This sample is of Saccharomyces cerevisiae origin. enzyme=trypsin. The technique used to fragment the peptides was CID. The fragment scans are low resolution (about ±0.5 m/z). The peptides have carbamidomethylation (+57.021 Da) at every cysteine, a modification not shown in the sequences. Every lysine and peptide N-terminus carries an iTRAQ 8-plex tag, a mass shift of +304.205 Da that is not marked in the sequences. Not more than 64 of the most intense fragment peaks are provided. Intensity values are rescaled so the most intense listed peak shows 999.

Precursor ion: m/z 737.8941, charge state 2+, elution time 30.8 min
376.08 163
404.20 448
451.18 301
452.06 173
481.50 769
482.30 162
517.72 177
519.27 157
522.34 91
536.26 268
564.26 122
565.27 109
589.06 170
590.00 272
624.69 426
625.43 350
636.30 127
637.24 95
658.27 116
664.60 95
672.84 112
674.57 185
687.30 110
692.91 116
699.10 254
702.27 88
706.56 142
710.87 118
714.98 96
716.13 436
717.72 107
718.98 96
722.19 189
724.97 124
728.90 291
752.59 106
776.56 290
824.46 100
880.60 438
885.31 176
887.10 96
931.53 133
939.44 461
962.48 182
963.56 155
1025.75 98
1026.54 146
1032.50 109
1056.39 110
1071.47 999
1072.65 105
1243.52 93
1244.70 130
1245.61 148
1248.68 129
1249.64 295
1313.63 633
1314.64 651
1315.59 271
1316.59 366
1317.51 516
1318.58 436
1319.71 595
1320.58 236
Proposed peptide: VWWYPYTR (good, 90%)
Theoretical neutral mass: 1473.7712 Da | Precursor mass error: +1.7 ppm | Share of listed intensity explained: 18% | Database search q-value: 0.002 | Source protein: D-arabinono-1,4-lactone oxidase (ALO1, P54783) | Neutral mass: 1473.774 Da
Fragment annotation: y4 536.26, y6 +WY 885.31, y7 +W 1071.47, b1 +V 404.20, b4 +WWY 939.44, prec-H2O++ 728.90, y7 isotope 1072.65